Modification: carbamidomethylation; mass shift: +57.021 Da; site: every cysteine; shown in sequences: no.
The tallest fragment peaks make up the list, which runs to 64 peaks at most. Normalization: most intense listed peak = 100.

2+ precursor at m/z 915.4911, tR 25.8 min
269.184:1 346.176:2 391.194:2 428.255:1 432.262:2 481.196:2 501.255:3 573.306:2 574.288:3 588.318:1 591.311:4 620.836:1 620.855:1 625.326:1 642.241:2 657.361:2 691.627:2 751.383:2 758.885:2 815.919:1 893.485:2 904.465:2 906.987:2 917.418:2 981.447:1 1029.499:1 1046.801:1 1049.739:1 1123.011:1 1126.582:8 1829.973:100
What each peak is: 657.361: y(6); 1126.582: y(10); 758.885: y(13)++ +NYL; 428.255: b(4); 591.311: b(5) +Y; 573.306: b(5)-H2O; 574.288: b(5)-NH3; 906.987: parent-NH3++; 1829.973: parent
Likeliest peptide: TVINYLPEKDRPAGEK
Probability correct: 90%
PTMs: none | Calculated monoisotopic mass: 1828.9683 Da | Precursor error: -0.4 ppm | Explained intensity: 79% | Bonds covered: 5 of 15 | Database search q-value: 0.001 | Source protein: Peptidase, M16 family (CCNA_03699, A0A0H3CC94) | Taxon: Caulobacter vibrioides | Stretches of unproven order: T1-I3, P7-D10, R11-K16

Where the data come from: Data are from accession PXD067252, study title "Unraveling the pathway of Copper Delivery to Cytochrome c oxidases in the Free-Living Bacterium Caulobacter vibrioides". The sample was prepared from Caulobacter vibrioides NA1000. Recorded for this sample: strain: NA1000; material: whole cells. Enzyme used for proteolysis: trypsin. What were the spectra measured on? timsTOF Pro.